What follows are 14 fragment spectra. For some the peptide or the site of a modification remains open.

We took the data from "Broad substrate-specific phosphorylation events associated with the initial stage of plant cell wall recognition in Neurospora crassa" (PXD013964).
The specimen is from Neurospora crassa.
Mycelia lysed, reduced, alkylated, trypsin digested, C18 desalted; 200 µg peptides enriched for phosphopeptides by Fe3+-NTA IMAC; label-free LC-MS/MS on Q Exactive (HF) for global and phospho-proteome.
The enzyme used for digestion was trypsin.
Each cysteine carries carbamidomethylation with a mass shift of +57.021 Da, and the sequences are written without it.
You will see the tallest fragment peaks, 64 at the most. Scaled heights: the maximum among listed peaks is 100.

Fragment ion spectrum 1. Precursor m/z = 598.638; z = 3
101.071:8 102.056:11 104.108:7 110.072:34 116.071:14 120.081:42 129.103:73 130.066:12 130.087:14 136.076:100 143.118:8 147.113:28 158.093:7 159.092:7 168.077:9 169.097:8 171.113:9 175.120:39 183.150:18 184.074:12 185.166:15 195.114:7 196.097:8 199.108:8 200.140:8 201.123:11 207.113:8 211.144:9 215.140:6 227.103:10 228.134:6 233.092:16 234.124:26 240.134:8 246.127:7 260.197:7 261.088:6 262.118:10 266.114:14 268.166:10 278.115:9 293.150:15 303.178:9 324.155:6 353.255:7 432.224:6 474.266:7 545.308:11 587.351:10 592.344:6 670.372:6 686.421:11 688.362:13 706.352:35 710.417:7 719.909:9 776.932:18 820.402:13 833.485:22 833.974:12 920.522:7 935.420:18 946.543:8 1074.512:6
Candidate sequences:
1. QGPPEPLSEEHFANLK with an M+1 precursor - 75%
2. anything else - 25%
Ion assignments:
a1	101.07
E immonium	102.06
H immonium	110.07
F immonium	120.08
y1-H2O	129.10
y1-NH3	130.09
y1	147.11
a2	158.09
b2-H2O	168.08
y2	260.20
b3-NH3	266.11
y5	592.34
y9	1074.51

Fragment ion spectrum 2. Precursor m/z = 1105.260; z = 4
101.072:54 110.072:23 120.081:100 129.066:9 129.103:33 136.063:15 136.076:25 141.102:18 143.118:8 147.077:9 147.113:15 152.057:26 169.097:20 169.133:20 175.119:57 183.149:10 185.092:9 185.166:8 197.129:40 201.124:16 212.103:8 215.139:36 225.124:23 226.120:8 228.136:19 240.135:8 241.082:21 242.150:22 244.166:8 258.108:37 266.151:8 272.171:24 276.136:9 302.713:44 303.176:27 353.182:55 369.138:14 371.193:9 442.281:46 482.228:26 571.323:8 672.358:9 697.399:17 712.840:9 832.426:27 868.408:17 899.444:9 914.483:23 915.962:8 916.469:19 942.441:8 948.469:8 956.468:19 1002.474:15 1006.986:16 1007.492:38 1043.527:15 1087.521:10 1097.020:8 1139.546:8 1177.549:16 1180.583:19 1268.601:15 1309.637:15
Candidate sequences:
1. ELQEQLQM[+15.9949]GGAIHETSGSQS[+79.9663]PVTNGGFNLEHELETEPAVR with an M+2 precursor - 65%
2. ELQEQLQM[+15.9949]GGAIHETS[+79.9663]GSQSPVTNGGFNLEHELETEPAVR with an M+2 precursor - 10%
3. ELQEQLQM[+15.9949]GGAIHETSGS[+79.9663]QSPVTNGGFNLEHELETEPAVR with an M+2 precursor - 10%
4. ELQEQLQM[+15.9949]GGAIHET[+79.9663]SGSQSPVTNGGFNLEHELETEPAVR with an M+2 precursor - 5%
Too few site-determining ions to place the modification firmly.
Taxon: Neurospora crassa
Ion assignments, taking the likeliest candidate:
Q immonium	101.07
H immonium	110.07
F immonium	120.08
y1	175.12
a2	215.14
b2-H2O	225.12
GAI internal	242.15
b3-H2O	353.18
b3	371.19
y4	442.28
b4-H2O	482.23
y5	571.32
y6	672.36
y16(2+)	899.44
y8	914.48
y17(2+)	956.47
y18(2+)	1006.99
y18(2+)+i	1007.49
y9	1043.53
y21-H3PO4(2+)	1139.55
y10	1180.58
y11	1309.64

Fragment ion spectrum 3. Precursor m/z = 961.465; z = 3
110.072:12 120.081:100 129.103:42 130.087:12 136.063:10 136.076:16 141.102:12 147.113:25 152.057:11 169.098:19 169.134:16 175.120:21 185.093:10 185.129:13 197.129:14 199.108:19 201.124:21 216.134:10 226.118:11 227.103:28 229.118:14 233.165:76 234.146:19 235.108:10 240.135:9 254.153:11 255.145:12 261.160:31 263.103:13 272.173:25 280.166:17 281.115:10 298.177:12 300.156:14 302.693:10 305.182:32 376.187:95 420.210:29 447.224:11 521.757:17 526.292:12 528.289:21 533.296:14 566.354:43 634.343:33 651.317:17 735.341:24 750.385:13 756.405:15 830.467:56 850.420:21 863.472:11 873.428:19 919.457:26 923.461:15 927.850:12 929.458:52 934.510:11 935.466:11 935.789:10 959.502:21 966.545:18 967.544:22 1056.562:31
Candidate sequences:
1. IFDLADQRPATSPSGTS[+79.9663]PEPVTIDASK with an M+2 precursor - 45%
2. IFDLADQRPATS[+79.9663]PSGTSPEPVTIDASK with an M+2 precursor - 25%
3. IFDLADQRPATSPSGT[+79.9663]SPEPVTIDASK with an M+2 precursor - 5%
4. anything else - 25%
Too few site-determining ions to place the modification firmly.
Ion assignments, taking the likeliest candidate:
F immonium	120.08
y1-H2O	129.10
y1-NH3	130.09
PA-CO internal	141.10
y1	147.11
PA internal	169.10
PV-CO internal	169.13
SP internal	185.09
LA internal	185.13
PV internal	197.13
PE-CO internal	199.11
VT internal	201.12
y2-H2O	216.13
PE internal	227.10
DL internal	229.12
a2	233.17
y2	234.15
FD-CO internal	235.11
b2	261.16
FD internal	263.10
PVT-H2O internal	280.17
PVT internal	298.18
DLA internal	300.16
y3	305.18
b3	376.19
y4	420.21
FDLA internal	447.22
PVTID internal	526.29
y5	533.30
y6	634.34
b14(2+)	750.39
y8	830.47
b8	959.50
b9	1056.56

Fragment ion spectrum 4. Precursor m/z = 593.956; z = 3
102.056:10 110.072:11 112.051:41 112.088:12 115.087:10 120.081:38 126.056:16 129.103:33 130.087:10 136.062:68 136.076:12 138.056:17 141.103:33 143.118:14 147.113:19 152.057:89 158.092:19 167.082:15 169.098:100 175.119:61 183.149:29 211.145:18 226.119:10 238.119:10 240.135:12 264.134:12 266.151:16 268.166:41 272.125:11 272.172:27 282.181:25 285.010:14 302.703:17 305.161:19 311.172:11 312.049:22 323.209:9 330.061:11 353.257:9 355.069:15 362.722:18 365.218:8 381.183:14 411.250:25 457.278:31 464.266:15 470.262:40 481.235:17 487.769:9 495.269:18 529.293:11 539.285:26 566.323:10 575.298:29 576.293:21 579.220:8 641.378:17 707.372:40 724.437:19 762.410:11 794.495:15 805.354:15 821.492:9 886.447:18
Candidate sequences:
1. AKS[+79.9663]ET[+79.9663]PIAPPAVPAAAK with an M+1 precursor - 70%
2. anything else - 30%
Ion assignments:
E immonium	102.06
y1-H2O	129.10
y1-NH3	130.09
y1	147.11
y8(2+)	362.72
y9(2+)	411.25
y5	457.28
b5-H3PO4	579.22
y8	724.44
y9	821.49

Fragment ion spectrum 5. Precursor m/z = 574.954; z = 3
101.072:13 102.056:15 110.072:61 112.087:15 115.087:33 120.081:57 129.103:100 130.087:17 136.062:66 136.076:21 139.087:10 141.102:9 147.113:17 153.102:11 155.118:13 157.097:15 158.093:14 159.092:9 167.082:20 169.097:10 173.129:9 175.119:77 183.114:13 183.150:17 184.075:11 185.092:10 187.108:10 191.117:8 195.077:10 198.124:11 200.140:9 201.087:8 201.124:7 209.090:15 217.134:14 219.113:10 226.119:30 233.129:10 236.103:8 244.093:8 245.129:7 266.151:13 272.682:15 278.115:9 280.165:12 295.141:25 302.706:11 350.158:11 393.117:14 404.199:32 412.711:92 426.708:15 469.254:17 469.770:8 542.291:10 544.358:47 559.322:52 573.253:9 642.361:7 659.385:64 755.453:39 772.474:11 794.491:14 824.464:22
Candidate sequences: not identified

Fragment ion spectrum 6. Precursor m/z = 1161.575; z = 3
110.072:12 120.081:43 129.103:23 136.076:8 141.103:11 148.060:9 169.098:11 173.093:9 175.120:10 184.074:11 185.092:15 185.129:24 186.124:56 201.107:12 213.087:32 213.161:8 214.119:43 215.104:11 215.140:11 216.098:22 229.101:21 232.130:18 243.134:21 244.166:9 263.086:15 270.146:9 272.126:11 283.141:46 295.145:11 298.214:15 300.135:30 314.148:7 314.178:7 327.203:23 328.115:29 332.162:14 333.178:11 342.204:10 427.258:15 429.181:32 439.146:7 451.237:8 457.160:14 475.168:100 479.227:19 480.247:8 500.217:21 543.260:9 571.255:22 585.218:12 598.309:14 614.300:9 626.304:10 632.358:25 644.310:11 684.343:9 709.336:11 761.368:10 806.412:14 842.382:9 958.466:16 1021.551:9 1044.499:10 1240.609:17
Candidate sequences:
1. TGKDLTNGGAEIEVTAPMAEAALPGQPSFFFTNV with an M+2 precursor - 55%
2. TGKDLTN[+0.9840]GGAEIEVTAPMAEAALPGQPSFFFTNV with an M+1 precursor - 5%
3. anything else - 40%
The 1 Da shift has two readings: isotope or deamidation.
Ion assignments, taking the likeliest candidate:
F immonium	120.08
y2-H2O	214.12
y2-NH3	215.10
y2	232.13
b3-NH3	270.15
y3	333.18
y4	480.25
b14-H2O(2+)	684.34
y8	958.47
b11	1044.50
y11	1240.61

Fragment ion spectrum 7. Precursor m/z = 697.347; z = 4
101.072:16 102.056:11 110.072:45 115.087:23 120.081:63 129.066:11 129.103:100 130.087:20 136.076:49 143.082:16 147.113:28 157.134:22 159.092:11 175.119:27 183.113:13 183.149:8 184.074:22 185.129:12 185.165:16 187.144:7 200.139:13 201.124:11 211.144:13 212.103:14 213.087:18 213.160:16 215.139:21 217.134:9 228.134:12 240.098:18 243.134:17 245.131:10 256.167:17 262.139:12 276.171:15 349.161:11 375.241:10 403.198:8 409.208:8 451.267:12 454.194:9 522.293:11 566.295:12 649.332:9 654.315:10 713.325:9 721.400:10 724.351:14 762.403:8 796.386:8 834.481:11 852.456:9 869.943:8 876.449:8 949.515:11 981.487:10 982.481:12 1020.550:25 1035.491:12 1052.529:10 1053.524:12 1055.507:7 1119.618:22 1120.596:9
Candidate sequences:
1. AALEQADPNHPFLTDLAEKSDLFDK with an M+1 precursor - 85%
2. AALEQADPN[+0.9840]HPFLTDLAEKSDLFDK - 10%
The 1 Da shift has two readings: isotope or deamidation.
Theoretical neutral mass: 2784.3606 Da
Taxon: Neurospora crassa
Ion assignments, taking the likeliest candidate:
Q immonium	101.07
E immonium	102.06
H immonium	110.07
a2	115.09
F immonium	120.08
y1-H2O	129.10
y1-NH3	130.09
b2	143.08
y1	147.11
b3	256.17
y2	262.14
PNH internal	349.16
y3	409.21
y4	522.29
b6-H2O	566.30
y6	724.35
b8	796.39
y7	852.46
y15(2+)	869.94
y8	981.49
y9-NH3	1035.49
y9	1052.53
y9+i	1053.52

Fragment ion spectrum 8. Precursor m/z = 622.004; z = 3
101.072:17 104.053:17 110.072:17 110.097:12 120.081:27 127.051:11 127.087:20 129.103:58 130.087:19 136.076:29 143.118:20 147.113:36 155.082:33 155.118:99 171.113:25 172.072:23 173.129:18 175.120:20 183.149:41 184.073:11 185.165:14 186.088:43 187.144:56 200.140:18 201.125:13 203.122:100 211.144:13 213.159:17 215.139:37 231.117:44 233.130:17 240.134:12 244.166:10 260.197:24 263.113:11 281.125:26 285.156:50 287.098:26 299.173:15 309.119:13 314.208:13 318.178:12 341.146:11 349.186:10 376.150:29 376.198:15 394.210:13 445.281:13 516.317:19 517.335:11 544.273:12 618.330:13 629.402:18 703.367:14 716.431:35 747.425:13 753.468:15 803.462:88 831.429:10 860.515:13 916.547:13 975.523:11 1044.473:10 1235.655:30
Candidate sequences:
1. VMVANLPYDLTEEKLK with an M+1 precursor - 95%
Theoretical neutral mass: 1861.9859 Da
Taxon: Neurospora crassa
Ion assignments:
M immonium	104.05
y1-H2O	129.10
y1-NH3	130.09
Y immonium	136.08
y1	147.11
a2	203.12
b2	231.12
y2	260.20
VAN internal	285.16
ANL internal	299.17
PYD internal	376.15
y4	517.34
y10(2+)	618.33
y6	747.43
y7	860.52
y10	1235.66

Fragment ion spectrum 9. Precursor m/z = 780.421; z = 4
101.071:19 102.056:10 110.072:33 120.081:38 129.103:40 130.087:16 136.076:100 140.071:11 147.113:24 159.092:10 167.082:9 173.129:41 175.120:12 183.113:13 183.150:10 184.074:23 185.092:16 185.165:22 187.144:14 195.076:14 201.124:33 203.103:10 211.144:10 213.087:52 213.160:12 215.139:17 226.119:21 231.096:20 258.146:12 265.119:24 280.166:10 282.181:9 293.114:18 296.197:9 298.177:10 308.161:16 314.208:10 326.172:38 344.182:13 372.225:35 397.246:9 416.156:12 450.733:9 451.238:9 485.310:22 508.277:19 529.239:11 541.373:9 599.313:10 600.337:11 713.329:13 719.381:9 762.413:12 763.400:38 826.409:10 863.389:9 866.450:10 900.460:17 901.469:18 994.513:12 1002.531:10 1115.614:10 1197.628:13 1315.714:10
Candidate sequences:
1. ETIVTVLTPIRYELEYPSIHYDLPQK with an M+1 precursor - 90%
Theoretical neutral mass: 3116.6434 Da
Taxon: Neurospora crassa
Ion assignments:
Q immonium	101.07
a1	102.06
H immonium	110.07
y1-H2O	129.10
y1-NH3	130.09
Y immonium	136.08
y1	147.11
PS-H2O internal	167.08
VT-CO internal	173.13
VT-H2O internal	183.11
PI-CO internal	183.15
PS internal	185.09
IV-CO internal	185.17
TI-CO internal	187.14
VT internal	201.12
a2	203.10
PI internal	211.14
b2-H2O	213.09
IV internal	213.16
TI internal	215.14
PQ internal	226.12
b2	231.10
y2-NH3	258.15
YE-CO internal	265.12
PSI-H2O internal	280.17
YE internal	293.11
TIV-H2O internal	296.20
PSI internal	298.18
TIV internal	314.21
b3-H2O	326.17
b3	344.18
y3	372.23
HYD internal	416.16
y7(2+)	450.73
y7(2+)+i	451.24
y4	485.31
IHYD internal	529.24
y10(2+)	599.31
y5	600.34
PSIHYD internal	713.33
y6	763.40
y7	900.46
y7+i	901.47
y10	1197.63

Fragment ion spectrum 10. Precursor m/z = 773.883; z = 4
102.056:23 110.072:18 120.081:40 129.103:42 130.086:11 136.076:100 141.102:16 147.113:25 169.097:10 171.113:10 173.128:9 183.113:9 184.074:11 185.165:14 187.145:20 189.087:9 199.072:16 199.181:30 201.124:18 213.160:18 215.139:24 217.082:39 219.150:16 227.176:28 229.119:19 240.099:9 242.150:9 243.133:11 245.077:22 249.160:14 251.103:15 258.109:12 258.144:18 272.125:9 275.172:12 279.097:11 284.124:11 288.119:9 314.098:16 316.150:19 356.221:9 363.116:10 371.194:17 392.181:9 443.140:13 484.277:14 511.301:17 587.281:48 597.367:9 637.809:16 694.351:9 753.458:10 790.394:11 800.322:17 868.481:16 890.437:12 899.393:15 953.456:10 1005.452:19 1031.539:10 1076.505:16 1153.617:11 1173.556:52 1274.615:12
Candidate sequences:
1. ILEQLGVDYIDESEVLTPADDTYHVQK with an M+2 precursor - 99%
Theoretical neutral mass: 3089.5081 Da
Taxon: Neurospora crassa
Ion assignments:
E immonium	102.06
H immonium	110.07
y1-H2O	129.10
y1-NH3	130.09
Y immonium	136.08
PA-CO internal	141.10
y1	147.11
PA internal	169.10
LG internal	171.11
VL-CO internal	185.17
LT-CO internal	187.15
ES-CO internal	189.09
ES-H2O internal	199.07
a2	199.18
ID-CO internal	201.12
VL internal	213.16
LT internal	215.14
ES internal	217.08
b2	227.18
ID internal	229.12
EQ-H2O internal	240.10
QL internal	242.15
LE internal	243.13
DE internal	245.08
DY-CO internal	251.10
EQ internal	258.11
y2-NH3	258.14
GVD internal	272.13
y2	275.17
DY internal	279.10
PAD internal	284.12
SEV internal	316.15
b3	356.22
LEQ internal	371.19
DYI internal	392.18
b4	484.28
y4	511.30
y10(2+)	587.28
b5	597.37
y11(2+)	637.81
y12(2+)	694.35
b7	753.46
b8	868.48
y7	890.44
y8	1005.45
b9	1031.54
y9	1076.51
y10	1173.56
y11	1274.62

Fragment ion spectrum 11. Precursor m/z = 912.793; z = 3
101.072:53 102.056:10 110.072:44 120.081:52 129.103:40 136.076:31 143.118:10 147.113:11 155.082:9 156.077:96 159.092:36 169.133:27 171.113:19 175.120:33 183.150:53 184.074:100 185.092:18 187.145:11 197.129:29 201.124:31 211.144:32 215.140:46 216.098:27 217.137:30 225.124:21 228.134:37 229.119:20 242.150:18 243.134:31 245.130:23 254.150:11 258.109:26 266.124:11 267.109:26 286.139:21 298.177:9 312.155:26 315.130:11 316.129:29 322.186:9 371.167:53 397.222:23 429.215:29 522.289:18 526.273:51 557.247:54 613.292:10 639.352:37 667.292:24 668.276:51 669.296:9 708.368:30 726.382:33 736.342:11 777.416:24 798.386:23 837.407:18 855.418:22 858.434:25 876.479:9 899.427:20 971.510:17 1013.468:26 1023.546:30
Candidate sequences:
1. ELSPLWELVQEGIDLNTIQWSQH with an M+1 precursor - 80%
2. ELSPLWELVQ[+0.9840]EGIDLNTIQWSQH - 5%
The 1 Da shift has two readings: isotope or deamidation.
Taxon: Neurospora crassa
Ion assignments, taking the likeliest candidate:
Q immonium	101.07
a1	102.06
H immonium	110.07
y1	156.08
W immonium	159.09
a2	215.14
b2-H2O	225.12
b2	243.13
y2-H2O	266.12
y2-NH3	267.11
GID internal	286.14
LSP internal	298.18
b3-H2O	312.16
QEG internal	315.13
y3	371.17
PLW internal	397.22
LWE internal	429.22
b5-H2O	522.29
y4	557.25
PLWEL internal	639.35
y5-H2O	667.29
y5-NH3	668.28
b6-H2O	708.37
b6	726.38
y6	798.39
b7-H2O	837.41
b7	855.42
y7	899.43
y8	1013.47

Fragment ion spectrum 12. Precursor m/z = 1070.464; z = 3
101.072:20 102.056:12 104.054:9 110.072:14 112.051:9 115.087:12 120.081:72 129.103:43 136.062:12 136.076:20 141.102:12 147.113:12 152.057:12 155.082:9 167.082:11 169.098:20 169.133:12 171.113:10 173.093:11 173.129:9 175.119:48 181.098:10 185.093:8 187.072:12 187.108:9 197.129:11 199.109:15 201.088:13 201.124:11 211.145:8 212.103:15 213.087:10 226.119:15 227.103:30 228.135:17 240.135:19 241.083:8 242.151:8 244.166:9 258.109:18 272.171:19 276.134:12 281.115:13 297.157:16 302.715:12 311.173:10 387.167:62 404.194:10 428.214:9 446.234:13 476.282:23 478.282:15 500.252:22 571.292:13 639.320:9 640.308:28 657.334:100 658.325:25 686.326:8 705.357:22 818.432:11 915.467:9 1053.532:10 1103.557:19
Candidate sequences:
1. QFQLADVPEMEDDEAEEEGNNLNDSTIR with an M+1 precursor - 85%
2. anything else - 15%
Theoretical neutral mass: 3207.3786 Da
Taxon: Neurospora crassa
Ion assignments:
a1	101.07
E immonium	102.06
M immonium	104.05
F immonium	120.08
y1	175.12
b2	276.13
b3-NH3	387.17
b3	404.19
QLAD internal	428.21
y4	476.28
b4-NH3	500.25
b5-NH3	571.29
b6-NH3	686.33
y6	705.36
y7	818.43
y8-NH3	915.47
y10	1103.56

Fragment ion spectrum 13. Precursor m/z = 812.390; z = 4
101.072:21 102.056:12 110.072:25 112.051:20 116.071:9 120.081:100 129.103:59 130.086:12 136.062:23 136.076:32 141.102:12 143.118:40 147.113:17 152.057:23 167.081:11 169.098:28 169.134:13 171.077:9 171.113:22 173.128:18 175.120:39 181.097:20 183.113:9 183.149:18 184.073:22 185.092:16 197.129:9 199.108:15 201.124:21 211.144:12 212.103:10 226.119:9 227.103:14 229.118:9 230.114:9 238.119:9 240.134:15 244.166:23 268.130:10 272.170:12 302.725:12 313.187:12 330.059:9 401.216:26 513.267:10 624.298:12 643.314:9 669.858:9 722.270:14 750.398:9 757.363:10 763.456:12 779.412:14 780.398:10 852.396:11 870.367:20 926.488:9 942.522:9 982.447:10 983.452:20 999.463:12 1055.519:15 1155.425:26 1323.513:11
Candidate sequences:
1. GIDS[+79.9663]VSTVKPDRKEDIETPVQNNNQPER with an M+1 precursor - 35%
2. GIDSVS[+79.9663]TVKPDRKEDIETPVQNNNQPER with an M+1 precursor - 25%
3. GIDSVSTVKPDRKEDIET[+79.9663]PVQNNNQPER with an M+1 precursor - 15%
4. GIDSVST[+79.9663]VKPDRKEDIETPVQNNNQPER with an M+1 precursor - 10%
Too few site-determining ions to place the modification firmly.
Taxon: Neurospora crassa
Ion assignments, taking the likeliest candidate:
Q immonium	101.07
E immonium	102.06
a2	143.12
b2	171.11
y1	175.12
b3-H2O	268.13
y3	401.22
y5	643.31
b7-H2O	722.27
y6	757.36
b17-H3PO4(2+)	926.49
y8-NH3	982.45
y8-NH3+i	983.45
y8	999.46

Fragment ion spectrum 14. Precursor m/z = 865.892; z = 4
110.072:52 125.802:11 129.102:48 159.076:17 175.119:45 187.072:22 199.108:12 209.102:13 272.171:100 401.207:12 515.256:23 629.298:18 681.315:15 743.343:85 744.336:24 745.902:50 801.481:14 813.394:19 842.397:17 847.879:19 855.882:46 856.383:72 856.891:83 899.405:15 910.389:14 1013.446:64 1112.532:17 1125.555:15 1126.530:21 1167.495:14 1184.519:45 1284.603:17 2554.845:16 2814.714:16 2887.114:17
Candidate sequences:
1. ADITDQHEQTSPTELDDAHAVGNGNVNNNEPR with an M+2 precursor - 80%
2. anything else - 20%
Ion assignments:
H immonium	110.07
a2	159.08
y1	175.12
b2	187.07
PT internal	199.11
AH internal	209.10
y2	272.17
b4	401.21
y4	515.26
y5	629.30
y6	743.34
b8	910.39